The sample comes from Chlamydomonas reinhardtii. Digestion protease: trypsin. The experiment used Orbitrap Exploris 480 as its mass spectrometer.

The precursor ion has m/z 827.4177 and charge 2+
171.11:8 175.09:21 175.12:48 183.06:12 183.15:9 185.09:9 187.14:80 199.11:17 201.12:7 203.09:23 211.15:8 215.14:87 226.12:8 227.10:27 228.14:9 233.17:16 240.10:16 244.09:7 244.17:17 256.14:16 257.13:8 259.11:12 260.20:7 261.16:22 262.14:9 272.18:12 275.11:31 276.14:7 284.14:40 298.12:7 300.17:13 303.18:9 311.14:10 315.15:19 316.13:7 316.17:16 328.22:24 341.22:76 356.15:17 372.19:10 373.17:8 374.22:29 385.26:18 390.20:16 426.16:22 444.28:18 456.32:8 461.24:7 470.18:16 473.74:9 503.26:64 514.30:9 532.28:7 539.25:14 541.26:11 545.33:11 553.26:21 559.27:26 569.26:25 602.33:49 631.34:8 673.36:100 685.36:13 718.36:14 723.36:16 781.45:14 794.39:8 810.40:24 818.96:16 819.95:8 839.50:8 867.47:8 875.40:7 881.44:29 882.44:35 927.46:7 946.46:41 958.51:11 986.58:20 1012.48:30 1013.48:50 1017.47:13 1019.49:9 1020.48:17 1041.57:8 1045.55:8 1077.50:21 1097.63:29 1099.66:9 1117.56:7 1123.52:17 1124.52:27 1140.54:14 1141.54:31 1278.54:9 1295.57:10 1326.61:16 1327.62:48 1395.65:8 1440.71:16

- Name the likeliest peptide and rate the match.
  1) TLIWQMASGLYQDK, very high, 99%

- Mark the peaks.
  262.14 -> y2 +DK | 390.20 -> y3 +Q | 553.26 -> y4 +Y | 723.36 -> y6 +GL | 810.40 -> y7 +S | 881.44 -> y8 +A | 1012.48 -> y9 +M | 1140.54 -> y10 +Q | 1326.61 -> y11 +W | 215.14 -> b2 +TL | 328.22 -> b3 +I | 514.30 -> b4 +W | 372.19 -> y3-H2O | 373.17 -> y3-NH3 | 1123.52 -> y10-NH3 | 187.14 -> a2 | 559.27 -> internal-IWQM

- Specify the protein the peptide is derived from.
  Uncharacterized protein (CHLRE_03g146167v5, A8J2X8), residues 133 to 146.

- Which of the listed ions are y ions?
  y2, y3, y4, y6, y7, y8, y9, y10 and y11.

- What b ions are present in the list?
  b2, b3 and b4.